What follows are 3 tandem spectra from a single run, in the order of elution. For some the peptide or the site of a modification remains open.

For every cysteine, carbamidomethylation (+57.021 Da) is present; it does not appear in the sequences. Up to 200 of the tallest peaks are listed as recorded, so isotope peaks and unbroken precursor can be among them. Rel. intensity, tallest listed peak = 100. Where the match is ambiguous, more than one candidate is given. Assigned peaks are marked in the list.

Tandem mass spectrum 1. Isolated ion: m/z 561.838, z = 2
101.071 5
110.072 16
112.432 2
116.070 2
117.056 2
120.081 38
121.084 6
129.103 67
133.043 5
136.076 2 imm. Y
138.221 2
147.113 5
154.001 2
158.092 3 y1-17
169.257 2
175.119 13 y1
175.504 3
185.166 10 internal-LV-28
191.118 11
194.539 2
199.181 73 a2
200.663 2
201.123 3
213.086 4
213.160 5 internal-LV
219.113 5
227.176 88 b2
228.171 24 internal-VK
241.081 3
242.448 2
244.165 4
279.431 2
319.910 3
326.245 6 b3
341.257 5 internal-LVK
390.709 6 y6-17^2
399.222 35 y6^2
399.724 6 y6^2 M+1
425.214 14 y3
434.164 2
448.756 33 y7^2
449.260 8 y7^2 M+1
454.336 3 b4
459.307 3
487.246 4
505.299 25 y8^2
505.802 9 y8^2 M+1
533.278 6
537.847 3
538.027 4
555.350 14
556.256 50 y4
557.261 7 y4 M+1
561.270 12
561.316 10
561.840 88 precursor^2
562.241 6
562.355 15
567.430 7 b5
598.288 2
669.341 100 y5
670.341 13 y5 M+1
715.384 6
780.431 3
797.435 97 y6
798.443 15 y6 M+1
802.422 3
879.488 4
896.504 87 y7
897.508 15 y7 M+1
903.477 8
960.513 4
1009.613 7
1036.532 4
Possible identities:
1) LLVKIMSYR (99%)

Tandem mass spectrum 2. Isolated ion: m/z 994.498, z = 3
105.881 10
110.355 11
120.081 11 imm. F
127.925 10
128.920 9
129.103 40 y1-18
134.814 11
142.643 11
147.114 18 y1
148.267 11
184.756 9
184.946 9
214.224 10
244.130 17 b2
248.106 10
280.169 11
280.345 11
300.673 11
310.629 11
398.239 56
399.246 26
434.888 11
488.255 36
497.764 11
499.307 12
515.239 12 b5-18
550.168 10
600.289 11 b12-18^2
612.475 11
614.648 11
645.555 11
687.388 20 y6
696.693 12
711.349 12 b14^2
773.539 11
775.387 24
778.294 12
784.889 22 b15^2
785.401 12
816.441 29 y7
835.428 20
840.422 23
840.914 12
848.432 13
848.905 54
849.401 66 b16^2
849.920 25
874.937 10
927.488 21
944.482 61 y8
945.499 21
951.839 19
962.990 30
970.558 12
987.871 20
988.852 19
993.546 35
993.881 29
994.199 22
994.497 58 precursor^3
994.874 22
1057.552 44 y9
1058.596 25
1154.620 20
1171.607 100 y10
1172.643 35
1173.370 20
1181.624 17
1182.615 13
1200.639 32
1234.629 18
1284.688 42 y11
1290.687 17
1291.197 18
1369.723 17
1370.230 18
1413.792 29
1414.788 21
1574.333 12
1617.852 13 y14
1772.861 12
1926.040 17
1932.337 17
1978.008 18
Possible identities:
1) KDGTMN[Deamidated]KPTVGSFGFEINLQENQNALK (60%)
2) KDGTMNKPTVGSFGFEINLQENQNALK as its M+1 isotope (25%)
Deamidation and a 13C precursor both add about 1 Da.

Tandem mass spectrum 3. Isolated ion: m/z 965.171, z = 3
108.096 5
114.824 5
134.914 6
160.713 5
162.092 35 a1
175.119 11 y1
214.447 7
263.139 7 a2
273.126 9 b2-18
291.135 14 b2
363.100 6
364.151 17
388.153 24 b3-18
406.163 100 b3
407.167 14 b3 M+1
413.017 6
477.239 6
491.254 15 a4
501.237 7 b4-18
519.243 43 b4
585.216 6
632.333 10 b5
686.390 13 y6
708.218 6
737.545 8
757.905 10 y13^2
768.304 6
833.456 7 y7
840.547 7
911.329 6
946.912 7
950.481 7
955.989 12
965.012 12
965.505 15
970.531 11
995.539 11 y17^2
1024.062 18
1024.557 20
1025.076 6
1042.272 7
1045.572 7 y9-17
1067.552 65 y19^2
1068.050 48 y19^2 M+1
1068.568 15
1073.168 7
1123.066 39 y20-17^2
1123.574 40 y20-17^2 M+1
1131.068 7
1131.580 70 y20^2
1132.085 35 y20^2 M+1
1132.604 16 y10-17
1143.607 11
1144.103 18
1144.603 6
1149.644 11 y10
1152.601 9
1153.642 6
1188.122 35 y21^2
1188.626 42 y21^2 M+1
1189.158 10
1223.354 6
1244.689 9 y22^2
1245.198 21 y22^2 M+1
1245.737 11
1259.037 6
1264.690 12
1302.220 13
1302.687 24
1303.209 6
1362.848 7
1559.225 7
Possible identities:
1) [Acetyl]-FTDLIQSGSFQLHLDSKTFPAETIR (90%)

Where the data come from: Derived from Homo sapiens. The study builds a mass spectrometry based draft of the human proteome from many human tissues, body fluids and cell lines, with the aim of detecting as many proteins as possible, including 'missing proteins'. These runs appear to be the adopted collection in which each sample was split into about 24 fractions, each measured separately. Proteolytic enzyme: trypsin. Precursors were fragmented using HCD.